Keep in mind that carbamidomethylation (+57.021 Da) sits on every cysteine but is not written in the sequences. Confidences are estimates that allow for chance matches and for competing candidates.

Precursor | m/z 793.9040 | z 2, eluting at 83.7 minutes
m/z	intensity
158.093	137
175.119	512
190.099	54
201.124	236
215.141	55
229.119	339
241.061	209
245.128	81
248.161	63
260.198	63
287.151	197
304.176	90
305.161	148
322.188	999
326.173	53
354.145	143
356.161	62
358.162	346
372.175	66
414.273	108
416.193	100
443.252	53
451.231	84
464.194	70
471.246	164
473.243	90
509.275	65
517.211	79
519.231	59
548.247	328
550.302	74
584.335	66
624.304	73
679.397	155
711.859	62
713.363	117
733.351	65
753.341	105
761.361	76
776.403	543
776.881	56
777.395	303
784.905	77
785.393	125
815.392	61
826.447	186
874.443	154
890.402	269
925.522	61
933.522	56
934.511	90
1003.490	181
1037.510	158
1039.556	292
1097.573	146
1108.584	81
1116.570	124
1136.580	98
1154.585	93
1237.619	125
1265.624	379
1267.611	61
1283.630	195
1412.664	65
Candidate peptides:
1. FREDNVLYVEFR | 0.99
Modified residues: none | Chemical formula: C73H107N19O21 | Calculated monoisotopic mass: 1585.7889 Da | Intensity explained: 58% | Bond coverage: 10 of 11 | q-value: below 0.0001 | Source protein: Adenosine deaminase (ADGF, A7BEX8) | Location: 227-238 | Taxon: Bombyx mori | Order taken from the database: F1-R2
Peak assignments: 158.093 (y1-NH3); 175.119 (y1); 201.124 (internal-VE-CO); 229.119 (internal-VE); 287.151 (b2-NH3); 304.176 (b2); 305.161 (y2-NH3); 322.188 (y2); 372.175 (b6-H2O++); 416.193 (b3-NH3); 451.231 (y3); 548.247 (b4); 550.302 (y4); 624.304 (b10-H2O++); 711.859 (y11-NH3++); 713.363 (y5); 761.361 (b6); 784.905 (precursor-H2O++); 785.393 (precursor-NH3++); 826.447 (y6); 874.443 (b7); 925.522 (y7); 1037.510 (b8); 1039.556 (y8); 1108.584 (a9); 1136.580 (b9); 1154.585 (y9); 1237.619 (a10); 1265.624 (b10); 1283.630 (y10)

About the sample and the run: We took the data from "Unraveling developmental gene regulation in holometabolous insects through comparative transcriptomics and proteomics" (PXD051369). The sample comes from Bombyx mori. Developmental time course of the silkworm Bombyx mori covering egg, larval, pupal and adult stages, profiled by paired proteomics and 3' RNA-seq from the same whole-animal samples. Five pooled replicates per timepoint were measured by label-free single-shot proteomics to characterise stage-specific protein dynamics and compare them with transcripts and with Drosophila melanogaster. Recorded for this sample: material: whole animal; time: pupa, day 3 post-pupation; stage: pupa. Digestion: trypsin. Tandem mass spectra were obtained on Orbitrap Exploris 480 by means of HCD fragmentation.